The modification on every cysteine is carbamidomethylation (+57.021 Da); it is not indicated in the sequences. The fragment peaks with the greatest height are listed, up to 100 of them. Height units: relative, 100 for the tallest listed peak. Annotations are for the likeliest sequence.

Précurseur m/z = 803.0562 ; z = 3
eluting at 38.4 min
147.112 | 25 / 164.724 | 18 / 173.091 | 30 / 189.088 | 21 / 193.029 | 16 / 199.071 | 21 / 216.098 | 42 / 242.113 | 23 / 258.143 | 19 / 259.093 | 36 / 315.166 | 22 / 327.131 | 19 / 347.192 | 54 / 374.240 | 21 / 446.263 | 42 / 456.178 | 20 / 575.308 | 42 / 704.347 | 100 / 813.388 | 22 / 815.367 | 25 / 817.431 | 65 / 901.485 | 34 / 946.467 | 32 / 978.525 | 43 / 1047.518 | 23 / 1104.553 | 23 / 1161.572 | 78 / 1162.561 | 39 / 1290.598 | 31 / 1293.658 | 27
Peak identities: {"147.112": "y1 +K", "347.192": "y3 +AE", "446.263": "y4 +V", "575.308": "y5 +E", "704.347": "y6 +E", "817.431": "y7 +I", "946.467": "y8 +E", "1047.518": "y9 +T", "1104.553": "y10 +G", "1161.572": "y11 +G", "1290.598": "y12 +E", "173.091": "b2 +AT", "901.485": "b9", "258.143": "y2-H2O", "242.113": "b3-H2O", "189.088": "int TS", "216.098": "int SQ", "259.093": "int EE", "315.166": "int SQV"}
First choice: ATSQVVLMASEEGGTEIEEVAEK
Confidence: 99%
Modified residues: none; Molecular formula: C100H167N25O41S; Precursor mass error: -0.2 ppm; Backbone bonds with an ion: 13 of 22; Precursor neutral mass: 2406.147 Da

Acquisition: Protein digestion was performed with trypsin. The instrument was Q Exactive HF, and the fragmentation method was HCD.